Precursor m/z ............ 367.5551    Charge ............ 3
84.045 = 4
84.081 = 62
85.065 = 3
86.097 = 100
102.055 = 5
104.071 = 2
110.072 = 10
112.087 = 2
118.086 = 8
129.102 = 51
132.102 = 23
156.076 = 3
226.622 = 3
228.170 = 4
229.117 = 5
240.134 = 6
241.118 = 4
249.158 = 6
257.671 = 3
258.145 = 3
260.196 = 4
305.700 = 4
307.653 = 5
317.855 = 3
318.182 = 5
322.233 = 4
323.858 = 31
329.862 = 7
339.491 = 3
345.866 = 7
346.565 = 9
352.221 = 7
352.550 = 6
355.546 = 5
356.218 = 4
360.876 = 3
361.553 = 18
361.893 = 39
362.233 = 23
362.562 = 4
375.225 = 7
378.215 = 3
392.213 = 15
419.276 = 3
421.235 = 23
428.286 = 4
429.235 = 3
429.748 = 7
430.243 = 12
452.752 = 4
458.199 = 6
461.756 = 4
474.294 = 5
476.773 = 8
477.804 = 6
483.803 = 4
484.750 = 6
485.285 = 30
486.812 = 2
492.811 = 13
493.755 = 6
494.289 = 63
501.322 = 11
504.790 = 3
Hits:
#1 REGDRVKKL (prob. 90%)
Elemental formula: C46H85N17O14; Cleavages seen: 4 of 8; Source protein: Phosphatidylinositol 4,5-bisphosphate 3-kinase catalytic subunit delta isoform (PIK3CD, O00329); Observed mass: 1099.643 Da; Stretches of unproven order: R1-D4, V6-K7
Labelled peaks:
84.045 Imm-E-18
84.081 Imm-K-17
86.097 Imm-L/I
102.055 Imm-E
112.087 Imm-R-17
132.102 y1
260.196 y2
307.653 b5^2
322.233 y5^2
361.553 parent-18^3
421.235 b7^2
458.199 b4
476.773 b8-17^2
485.285 b8^2

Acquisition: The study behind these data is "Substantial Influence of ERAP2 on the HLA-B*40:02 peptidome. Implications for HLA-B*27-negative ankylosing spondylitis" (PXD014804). The sample is from Homo sapiens. Recorded for this sample: strain: HMy2.C1R transfected with HLA-B*40:02; material: B lymphoblastoid cells; extract: HLA class I-bound peptides (W6/32 immunoaffinity, acid elution). The workflow contained no protease digestion step. Spectra from Q Exactive, fragmentation method HCD.